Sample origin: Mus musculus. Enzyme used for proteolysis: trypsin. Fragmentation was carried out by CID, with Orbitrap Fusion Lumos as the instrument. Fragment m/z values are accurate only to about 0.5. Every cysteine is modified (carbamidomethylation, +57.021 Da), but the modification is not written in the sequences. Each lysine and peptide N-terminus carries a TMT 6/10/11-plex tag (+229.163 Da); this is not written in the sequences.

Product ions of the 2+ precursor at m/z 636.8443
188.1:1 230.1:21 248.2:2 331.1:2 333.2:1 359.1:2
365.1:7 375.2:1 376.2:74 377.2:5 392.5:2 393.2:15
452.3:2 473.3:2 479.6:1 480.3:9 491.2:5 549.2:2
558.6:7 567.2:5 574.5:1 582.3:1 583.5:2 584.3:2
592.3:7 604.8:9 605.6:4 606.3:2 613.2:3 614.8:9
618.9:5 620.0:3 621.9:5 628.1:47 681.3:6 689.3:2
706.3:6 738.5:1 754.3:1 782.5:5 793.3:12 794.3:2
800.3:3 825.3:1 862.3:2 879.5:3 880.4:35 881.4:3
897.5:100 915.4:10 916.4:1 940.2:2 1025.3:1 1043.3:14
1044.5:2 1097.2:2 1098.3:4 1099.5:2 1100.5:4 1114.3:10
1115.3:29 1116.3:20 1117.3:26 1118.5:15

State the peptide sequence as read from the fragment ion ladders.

The precursor appears at m/z 636.8443 with charge 2+; its neutral mass is 1271.674 Da.

y ladder (C-terminus first), start = water + proton (19.018):
y1 376.2: +357.2 = K(+229.16)
y2 491.2: +115.0 = D
y3 592.3: +101.1 = T
y4 706.3: +114.0 = N
y5 793.3: +87.0 = S
y6 880.4: +87.1 = S
End of the y ladder to MH+: 392.3 = Y with the terminal +229.16

Reading the b ions from the N-terminus, with a proton (1.007) as the start:
b1 393.2: +392.2 = Y with the terminal +229.16
b2 480.3: +87.1 = S
b3 567.2: +86.9 = S
b4 681.3: +114.1 = N
b5 782.5: +101.2 = T
b6 897.5: +115.0 = D
(MH+ - H2O) less the final b ion: 357.2 = K(+229.16)

The spectrum matches YSSNTDK, whose calculated mass is 1271.676 Da.

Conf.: 99%
Assignments: 365.1 a1; 376.2 y1; 377.2 y1 13C; 393.2 b1; 452.3 a2; 480.3 b2; 491.2 y2; 567.2 b3; 592.3 y3; 628.1 parent-H2O^2+; 681.3 b4; 706.3 y4; 782.5 b5; 793.3 y5; 794.3 y5 13C; 862.3 y6-H2O; 879.5 b6-H2O; 880.4 y6; 881.4 y6 13C; 897.5 b6